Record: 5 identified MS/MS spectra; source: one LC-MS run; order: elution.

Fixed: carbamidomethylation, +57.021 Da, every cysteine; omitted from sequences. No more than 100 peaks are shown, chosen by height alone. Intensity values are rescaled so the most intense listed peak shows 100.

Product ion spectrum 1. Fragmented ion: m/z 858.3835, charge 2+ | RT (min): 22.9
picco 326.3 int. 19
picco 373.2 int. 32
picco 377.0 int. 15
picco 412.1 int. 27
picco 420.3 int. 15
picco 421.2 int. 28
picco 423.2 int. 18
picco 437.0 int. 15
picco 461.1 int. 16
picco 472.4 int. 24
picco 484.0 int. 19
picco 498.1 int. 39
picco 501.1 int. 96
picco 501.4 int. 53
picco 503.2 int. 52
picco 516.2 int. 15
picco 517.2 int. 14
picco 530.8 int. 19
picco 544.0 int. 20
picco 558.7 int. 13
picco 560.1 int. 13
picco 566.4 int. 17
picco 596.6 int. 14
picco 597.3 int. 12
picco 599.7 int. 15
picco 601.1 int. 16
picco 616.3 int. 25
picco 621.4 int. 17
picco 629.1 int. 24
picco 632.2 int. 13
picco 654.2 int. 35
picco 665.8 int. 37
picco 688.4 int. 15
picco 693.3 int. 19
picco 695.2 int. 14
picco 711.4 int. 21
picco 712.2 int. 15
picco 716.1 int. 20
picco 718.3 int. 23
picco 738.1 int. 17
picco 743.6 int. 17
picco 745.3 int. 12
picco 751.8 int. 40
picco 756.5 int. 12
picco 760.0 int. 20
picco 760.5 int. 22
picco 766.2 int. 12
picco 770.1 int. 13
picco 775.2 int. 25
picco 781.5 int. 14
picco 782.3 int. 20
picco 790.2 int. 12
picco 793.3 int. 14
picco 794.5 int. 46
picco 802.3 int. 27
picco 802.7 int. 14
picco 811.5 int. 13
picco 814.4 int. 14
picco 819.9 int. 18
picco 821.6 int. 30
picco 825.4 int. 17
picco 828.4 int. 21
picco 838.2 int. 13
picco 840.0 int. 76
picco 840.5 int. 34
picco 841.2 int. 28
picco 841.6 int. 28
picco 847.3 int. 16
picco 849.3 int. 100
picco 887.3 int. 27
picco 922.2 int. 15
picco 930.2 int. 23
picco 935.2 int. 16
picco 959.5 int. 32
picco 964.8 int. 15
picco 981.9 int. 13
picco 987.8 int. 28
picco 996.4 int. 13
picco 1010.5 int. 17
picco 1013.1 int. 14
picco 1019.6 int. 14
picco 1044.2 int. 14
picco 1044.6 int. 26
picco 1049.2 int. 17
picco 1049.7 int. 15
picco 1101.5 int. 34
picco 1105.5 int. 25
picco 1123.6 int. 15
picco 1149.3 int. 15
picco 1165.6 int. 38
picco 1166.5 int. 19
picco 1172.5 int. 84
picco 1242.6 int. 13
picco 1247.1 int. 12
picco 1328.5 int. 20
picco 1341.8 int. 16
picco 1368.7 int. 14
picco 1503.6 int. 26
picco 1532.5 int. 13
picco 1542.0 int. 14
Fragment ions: y5 at 503.2, y8 +GGA at 688.4, y9 +G at 745.3, y10 +G at 802.3, y14 at 1044.6, y15 +G at 1101.5, y16 +A at 1172.5, y18 +GV at 1328.5, b8-H2O at 597.3, b9-H2O at 654.2, b10-H2O at 711.4, b12-H2O at 825.4, b15-H2O at 1010.5, a7 at 516.2, precursor-H2O++ at 849.3
Shortlist:
1) SAGGDGVAGGGGAGGGGAGAAER 99%
Modified residues: none | Calculated monoisotopic mass: 1714.7619 Da | Bond coverage: 8 of 22 | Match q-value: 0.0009 | Observed mass: 1714.752 Da | Order not fixed by the main ion series: S1-D5, G6-V7, G10-A13, G16-A18, G19-R23

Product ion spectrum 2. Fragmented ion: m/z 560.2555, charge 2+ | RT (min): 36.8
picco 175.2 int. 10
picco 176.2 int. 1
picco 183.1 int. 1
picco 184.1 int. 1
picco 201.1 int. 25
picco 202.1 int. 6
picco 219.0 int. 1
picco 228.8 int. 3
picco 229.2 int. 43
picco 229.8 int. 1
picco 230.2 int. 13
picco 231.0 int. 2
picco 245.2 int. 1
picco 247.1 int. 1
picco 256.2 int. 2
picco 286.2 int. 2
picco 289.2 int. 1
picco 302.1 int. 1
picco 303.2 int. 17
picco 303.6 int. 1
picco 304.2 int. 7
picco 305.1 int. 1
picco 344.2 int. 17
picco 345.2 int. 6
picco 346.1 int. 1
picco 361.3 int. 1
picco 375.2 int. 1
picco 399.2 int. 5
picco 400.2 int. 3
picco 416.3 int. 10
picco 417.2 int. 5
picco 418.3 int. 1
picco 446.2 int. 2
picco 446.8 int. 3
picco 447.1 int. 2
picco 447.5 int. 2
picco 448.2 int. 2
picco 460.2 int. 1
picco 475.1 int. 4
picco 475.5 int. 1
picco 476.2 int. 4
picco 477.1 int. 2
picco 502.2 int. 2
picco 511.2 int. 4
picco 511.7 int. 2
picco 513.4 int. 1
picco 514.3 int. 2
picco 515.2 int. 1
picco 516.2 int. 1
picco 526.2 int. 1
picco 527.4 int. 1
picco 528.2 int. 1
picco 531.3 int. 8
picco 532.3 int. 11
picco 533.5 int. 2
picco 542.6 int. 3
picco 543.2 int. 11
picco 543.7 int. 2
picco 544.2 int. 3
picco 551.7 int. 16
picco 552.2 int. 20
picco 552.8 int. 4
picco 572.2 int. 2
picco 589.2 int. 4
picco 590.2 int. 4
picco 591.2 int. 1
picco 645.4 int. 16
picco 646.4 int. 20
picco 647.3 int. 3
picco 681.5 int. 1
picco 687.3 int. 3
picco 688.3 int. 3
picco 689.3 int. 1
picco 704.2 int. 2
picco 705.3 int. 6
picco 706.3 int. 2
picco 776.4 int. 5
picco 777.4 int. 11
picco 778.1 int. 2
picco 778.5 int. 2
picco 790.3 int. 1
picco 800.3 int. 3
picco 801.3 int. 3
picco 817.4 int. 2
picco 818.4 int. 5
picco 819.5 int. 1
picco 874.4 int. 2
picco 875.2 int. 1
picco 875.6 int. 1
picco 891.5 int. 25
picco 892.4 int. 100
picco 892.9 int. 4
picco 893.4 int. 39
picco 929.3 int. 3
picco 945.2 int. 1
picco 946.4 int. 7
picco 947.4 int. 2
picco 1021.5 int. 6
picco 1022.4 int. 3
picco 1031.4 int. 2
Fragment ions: y1 +R at 175.2, y2 +Q at 303.2, y3 +I at 416.3, y4 +D at 531.3, y5 +N at 645.4, y6 +M at 776.4, y7 +D at 891.5, b2 +VE at 229.2, b3 +D at 344.2, b4 +M at 475.1, b5 +N at 589.2, b6 +D at 704.2, b6-NH3 at 687.3, b7-NH3 at 800.3, a2 at 201.1
Shortlist:
1) VEDMNDIQR 99%
Modified residues: none | Calculated monoisotopic mass: 1118.5026 Da | Bond coverage: 7 of 8 | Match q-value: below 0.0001 | Observed mass: 1118.496 Da | Order not fixed by the main ion series: V1-E2

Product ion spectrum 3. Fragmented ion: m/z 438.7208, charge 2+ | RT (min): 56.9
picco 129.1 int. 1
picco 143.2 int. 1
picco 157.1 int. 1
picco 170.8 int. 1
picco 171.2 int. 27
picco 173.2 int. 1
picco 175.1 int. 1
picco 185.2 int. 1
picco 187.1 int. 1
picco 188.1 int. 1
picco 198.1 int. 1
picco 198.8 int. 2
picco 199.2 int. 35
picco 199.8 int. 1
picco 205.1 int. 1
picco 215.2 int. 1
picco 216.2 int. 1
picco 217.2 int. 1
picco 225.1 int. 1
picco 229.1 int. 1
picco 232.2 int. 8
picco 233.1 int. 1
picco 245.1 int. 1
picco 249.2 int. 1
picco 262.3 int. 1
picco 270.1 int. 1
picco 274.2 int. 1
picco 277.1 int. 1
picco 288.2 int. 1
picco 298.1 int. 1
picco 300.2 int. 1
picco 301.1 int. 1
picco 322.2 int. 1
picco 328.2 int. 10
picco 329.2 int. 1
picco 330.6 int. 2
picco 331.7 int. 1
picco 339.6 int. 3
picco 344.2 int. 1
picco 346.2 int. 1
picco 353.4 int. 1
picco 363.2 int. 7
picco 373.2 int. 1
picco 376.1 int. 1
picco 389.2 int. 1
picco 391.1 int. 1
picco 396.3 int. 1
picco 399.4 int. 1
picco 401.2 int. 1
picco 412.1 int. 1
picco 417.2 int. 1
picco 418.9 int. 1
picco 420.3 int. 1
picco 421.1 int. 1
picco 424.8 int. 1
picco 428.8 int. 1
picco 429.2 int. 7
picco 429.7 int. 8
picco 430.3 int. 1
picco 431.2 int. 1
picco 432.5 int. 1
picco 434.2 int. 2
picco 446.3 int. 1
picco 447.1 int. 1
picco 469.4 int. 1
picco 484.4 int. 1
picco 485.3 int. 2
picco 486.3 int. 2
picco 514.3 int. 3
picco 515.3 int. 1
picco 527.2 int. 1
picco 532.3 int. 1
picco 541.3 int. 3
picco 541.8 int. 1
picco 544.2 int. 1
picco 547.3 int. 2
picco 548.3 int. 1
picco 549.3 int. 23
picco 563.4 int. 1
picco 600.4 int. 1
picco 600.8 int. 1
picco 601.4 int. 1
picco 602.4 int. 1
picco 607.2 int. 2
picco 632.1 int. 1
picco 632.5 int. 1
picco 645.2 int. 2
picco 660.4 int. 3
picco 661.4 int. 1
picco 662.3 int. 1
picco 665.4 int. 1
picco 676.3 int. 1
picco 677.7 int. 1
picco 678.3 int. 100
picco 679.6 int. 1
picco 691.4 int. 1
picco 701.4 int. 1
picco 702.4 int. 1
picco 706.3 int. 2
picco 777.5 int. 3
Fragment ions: y2 +GR at 232.2, y3 +M at 363.2, y4 +W at 549.3, y5 +E at 678.3, y5++ at 339.6, y6 +V at 777.5, b2 +VV at 199.2, b3 +E at 328.2, b4 +W at 514.3, y5-H2O at 660.4, a2 at 171.2, precursor-H2O++ at 429.7, b4 M+1 at 515.3, y5-H2O M+1 at 661.4
Shortlist:
1) VVEWMGR 99%
Modified residues: none | Calculated monoisotopic mass: 875.4324 Da | Bond coverage: 5 of 6 | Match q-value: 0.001 | Observed mass: 875.427 Da | Order not fixed by the main ion series: G6-R7

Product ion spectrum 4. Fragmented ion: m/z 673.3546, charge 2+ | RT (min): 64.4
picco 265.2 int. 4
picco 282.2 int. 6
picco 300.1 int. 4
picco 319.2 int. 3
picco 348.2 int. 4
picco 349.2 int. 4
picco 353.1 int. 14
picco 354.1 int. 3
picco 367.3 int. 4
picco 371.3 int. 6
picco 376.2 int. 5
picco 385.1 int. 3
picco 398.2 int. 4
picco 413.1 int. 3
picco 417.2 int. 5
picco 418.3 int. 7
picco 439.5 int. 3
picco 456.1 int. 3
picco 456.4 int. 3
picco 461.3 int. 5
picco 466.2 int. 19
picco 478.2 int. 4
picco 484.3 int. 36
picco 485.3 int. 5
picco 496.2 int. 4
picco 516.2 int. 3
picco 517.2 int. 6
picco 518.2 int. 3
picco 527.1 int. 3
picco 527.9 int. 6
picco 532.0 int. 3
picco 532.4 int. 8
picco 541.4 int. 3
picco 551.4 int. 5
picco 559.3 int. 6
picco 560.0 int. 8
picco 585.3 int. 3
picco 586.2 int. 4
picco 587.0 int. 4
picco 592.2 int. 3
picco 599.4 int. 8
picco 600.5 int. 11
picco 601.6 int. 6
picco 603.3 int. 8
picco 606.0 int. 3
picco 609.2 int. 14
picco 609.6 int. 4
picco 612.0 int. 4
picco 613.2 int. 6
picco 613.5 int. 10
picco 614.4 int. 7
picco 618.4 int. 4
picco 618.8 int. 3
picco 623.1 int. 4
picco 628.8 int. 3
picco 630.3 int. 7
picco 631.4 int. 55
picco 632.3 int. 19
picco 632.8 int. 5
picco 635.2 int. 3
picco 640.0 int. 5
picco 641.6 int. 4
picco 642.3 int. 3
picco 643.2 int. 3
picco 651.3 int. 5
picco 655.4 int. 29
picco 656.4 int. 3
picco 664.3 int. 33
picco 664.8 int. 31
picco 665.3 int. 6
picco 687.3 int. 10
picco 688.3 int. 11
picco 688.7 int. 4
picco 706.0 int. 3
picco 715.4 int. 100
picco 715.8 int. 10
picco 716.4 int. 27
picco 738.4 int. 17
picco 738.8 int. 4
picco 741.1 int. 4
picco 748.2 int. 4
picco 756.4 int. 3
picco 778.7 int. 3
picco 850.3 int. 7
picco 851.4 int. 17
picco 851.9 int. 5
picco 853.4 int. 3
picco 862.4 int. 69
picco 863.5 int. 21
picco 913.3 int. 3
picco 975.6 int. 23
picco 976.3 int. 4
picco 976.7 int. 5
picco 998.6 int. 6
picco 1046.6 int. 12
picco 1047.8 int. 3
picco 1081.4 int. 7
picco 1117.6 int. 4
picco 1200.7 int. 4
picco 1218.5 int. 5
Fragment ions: y3 +TQK at 376.2, y6 +GQG at 618.4, y7 +P at 715.4, y8 +F at 862.4, y9 +L at 975.6, y10 +A at 1046.6, y11 +A at 1117.6, y12++ +V at 609.2, b3 +EVA at 300.1, b4 +A at 371.3, b5 +L at 484.3, b6 +F at 631.4, b3-H2O at 282.2, b4-H2O at 353.1, b5-H2O at 466.2, b6-H2O at 613.5, precursor-H2O++ at 664.3, b4-H2O M+1 at 354.1, b5 M+1 at 485.3, b6 M+1 at 632.3, y8 M+1 at 863.5, y10 M+1 at 1047.8
Shortlist:
1) EVAALFPGQGTQK 99%
Modified residues: none | Calculated monoisotopic mass: 1344.7038 Da | Bond coverage: 8 of 12 | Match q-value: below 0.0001 | Observed mass: 1344.695 Da | Order not fixed by the main ion series: G8-G10, T11-K13

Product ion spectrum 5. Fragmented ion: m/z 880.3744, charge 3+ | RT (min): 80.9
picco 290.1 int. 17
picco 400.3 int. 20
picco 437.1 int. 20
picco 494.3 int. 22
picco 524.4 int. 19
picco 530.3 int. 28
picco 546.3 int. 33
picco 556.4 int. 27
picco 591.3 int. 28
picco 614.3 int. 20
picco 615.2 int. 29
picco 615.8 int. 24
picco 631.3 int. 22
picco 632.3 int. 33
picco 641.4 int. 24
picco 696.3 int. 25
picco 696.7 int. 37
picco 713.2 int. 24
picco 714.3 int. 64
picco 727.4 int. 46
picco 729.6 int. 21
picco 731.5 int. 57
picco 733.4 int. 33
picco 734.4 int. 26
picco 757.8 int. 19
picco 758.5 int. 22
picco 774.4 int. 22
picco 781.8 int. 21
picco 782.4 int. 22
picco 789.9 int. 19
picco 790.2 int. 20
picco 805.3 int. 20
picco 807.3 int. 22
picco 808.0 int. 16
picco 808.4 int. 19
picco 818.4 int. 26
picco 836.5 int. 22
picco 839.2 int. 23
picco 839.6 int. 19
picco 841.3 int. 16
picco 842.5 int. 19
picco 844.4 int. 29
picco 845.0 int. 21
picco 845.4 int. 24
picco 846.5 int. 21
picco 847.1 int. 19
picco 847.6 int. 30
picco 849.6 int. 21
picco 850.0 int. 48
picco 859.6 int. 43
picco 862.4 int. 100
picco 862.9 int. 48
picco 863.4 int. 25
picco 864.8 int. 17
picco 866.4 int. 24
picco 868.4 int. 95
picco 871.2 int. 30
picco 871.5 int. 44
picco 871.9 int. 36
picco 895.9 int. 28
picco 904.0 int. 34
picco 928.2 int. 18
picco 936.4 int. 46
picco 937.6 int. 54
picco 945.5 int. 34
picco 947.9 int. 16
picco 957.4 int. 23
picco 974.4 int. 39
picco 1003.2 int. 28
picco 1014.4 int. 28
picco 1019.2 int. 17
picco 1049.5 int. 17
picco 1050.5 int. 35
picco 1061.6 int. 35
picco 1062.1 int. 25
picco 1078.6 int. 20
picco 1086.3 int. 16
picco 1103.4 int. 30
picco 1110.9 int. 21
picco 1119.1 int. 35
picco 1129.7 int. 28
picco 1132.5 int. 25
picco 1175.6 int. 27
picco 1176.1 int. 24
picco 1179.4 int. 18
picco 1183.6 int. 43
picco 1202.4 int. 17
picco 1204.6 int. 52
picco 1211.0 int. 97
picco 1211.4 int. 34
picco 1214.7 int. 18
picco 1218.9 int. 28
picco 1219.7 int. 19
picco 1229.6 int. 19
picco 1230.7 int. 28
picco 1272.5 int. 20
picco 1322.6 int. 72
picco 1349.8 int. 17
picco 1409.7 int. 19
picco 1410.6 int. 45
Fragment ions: y6 at 733.4, y9 +GEM at 1050.5, y10 +E at 1179.4, y14++ at 781.8, y15++ +D at 839.6, y16++ +I at 895.9, y17++ +V at 945.5, y18++ +D at 1003.2, y20++ +DT at 1110.9, y21++ +E at 1175.6, y22++ +A at 1211.0, b3 +AM[Oxidation]A at 290.1
Shortlist:
1) AM[Oxidation]AEDTDVIDGPNDEGEMFERPGK 85%
Modified residues: oxidation on M2 | Calculated monoisotopic mass: 2638.1163 Da | Bond coverage: 11 of 23 | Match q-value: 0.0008 | Observed mass: 2638.101 Da | Order not fixed by the main ion series: A1-M2, D5-T6, G11-D14, G16-M18, F19-K24

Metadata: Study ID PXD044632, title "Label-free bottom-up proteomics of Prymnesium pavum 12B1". Sample organism: Prymnesium parvum. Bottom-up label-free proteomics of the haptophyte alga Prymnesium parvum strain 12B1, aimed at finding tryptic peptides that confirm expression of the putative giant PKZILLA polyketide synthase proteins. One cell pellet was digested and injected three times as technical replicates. Experimental condition: strain: 12B1; material: lyophilized cell pellet; extract: tryptic peptides (urea/SDS lysate). Digestion protease: trypsin. The mass spectrometer used was Orbitrap Fusion, with CID as the fragmentation method. The fragment scans are low resolution (about ±0.5 m/z).